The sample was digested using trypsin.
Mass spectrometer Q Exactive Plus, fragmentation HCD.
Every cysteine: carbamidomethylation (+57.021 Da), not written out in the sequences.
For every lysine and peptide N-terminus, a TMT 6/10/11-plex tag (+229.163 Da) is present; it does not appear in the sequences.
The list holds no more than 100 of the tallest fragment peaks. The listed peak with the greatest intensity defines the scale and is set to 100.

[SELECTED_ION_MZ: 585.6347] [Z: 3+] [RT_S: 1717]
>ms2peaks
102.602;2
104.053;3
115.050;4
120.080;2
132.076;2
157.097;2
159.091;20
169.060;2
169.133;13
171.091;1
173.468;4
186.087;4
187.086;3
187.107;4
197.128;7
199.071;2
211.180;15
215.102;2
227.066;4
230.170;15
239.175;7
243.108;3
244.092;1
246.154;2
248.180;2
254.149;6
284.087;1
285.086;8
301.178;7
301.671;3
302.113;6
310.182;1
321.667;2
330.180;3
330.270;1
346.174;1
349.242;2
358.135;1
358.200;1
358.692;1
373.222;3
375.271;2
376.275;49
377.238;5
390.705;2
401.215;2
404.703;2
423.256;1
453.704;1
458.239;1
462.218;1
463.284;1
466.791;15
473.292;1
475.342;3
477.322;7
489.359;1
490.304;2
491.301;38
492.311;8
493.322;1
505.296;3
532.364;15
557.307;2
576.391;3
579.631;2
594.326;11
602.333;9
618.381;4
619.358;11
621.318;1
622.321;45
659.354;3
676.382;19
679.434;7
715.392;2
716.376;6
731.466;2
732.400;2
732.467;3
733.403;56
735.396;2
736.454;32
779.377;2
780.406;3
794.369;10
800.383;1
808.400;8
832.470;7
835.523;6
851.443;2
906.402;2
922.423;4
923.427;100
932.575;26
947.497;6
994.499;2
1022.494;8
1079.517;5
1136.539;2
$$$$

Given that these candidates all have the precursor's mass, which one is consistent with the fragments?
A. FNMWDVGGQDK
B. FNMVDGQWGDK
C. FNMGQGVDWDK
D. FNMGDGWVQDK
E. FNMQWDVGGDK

It's A: FNMWDVGGQDK.

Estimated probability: 99%
Peak identities: 104.053 -> imm. M, 115.050 -> GG internal, 120.080 -> imm. F, 157.097 -> VG internal, 159.091 -> imm. W, 186.087 -> GQ internal, 187.107 -> DV-CO internal, 215.102 -> DV internal, 230.170 -> tag ion, 243.108 -> GGQ internal, 244.092 -> QD internal, 246.154 -> y2++, 301.178 -> y3-H2O++, 301.671 -> y3-NH3++, 302.113 -> WD internal, 310.182 -> y3++, 330.180 -> y4-NH3++, 349.242 -> a1, 358.135 -> GGQD internal, 358.200 -> y5-H2O++, 358.692 -> y5-NH3++, 376.275 -> y1, 377.238 -> b1, 463.284 -> a2, 473.292 -> y2-H2O, 491.301 -> y2, 579.631 -> precursor-H2O+++, 594.326 -> a3, 602.333 -> y3-NH3, 619.358 -> y3, 622.321 -> b3, 659.354 -> y4-NH3, 676.382 -> y4, 715.392 -> y5-H2O, 716.376 -> y5-NH3, 733.403 -> y5, 780.406 -> a4, 808.400 -> b4, 832.470 -> y6, 906.402 -> b5-NH3, 923.427 -> b5, 947.497 -> y7, 994.499 -> a6, 1022.494 -> b6, 1079.517 -> b7, 1136.539 -> b8